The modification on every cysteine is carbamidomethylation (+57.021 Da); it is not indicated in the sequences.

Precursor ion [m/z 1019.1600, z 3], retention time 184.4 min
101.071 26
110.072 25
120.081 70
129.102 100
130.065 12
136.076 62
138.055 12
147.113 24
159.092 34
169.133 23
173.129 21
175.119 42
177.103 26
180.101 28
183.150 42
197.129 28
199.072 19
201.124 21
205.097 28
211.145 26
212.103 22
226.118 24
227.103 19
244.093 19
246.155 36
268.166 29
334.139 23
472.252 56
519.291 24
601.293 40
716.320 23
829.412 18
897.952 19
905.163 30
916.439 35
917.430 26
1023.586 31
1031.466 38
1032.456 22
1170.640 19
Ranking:
- KYPN[Deamidated]KYESVIATLCENLDSLDEPEAR, 40%
- KYPNKYESVIATLCENLDSLDEPEAR selected as M+1, 25%
- KYPNKYESVIATLCEN[Deamidated]LDSLDEPEAR, 20%
Protein match: AP-1 complex subunit beta-1 (AP1B1, Q10567); Species: Homo sapiens
Identified fragments for the leading candidate: {"imm Y": 136.076, "y(1)": 175.119, "y(2)": 246.155, "y(4)": 472.252, "y(5)": 601.293, "y(6)": 716.320, "y(7)": 829.412, "y(8)": 916.439, "y(9)": 1031.466}

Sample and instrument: This one is from Homo sapiens. Recorded for this sample: material: peripheral blood mononuclear cells; treatment: inflammatory stimulation plus dexamethasone; extract: cytoplasmic proteins. The digesting enzyme was trypsin. Fragmented by HCD.